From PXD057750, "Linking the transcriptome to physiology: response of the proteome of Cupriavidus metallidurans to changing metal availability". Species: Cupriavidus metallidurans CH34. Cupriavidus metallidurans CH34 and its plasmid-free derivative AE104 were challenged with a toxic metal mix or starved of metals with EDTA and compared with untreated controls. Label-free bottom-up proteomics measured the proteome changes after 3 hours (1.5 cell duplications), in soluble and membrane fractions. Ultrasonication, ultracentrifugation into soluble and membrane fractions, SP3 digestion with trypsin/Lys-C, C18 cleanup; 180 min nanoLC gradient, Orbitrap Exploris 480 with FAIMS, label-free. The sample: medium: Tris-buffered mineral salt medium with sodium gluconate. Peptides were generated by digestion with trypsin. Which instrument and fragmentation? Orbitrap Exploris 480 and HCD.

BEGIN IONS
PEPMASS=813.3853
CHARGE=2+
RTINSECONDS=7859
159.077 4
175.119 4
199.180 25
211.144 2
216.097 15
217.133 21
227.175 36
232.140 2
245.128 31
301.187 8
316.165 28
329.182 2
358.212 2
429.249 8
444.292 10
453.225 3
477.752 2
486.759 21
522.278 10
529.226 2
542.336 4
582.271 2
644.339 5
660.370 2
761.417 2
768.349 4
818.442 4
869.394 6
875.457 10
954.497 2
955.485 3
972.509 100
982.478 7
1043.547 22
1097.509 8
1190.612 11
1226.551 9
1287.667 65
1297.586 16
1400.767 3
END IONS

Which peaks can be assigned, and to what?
{"1297.586": "y10", "216.097": "b3", "1226.551": "y9", "301.187": "a4", "1097.509": "y8", "982.478": "y7", "869.394": "y6", "768.349": "y5", "175.119": "y1", "159.077": "b2", "453.225": "y3", "582.271": "y4", "329.182": "b4"}

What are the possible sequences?
TGGIAEDLTWEMFR
Estimated confidence: high
Probable second peptide in the scan: LIIPFAPGGTTDIVGR (2+), giving b2 227.175, y2 232.140, y4 444.292, y6 660.370, y7 761.417, y9 875.457, y10 972.509, y11 1043.547, y12 1190.612, y13 1287.667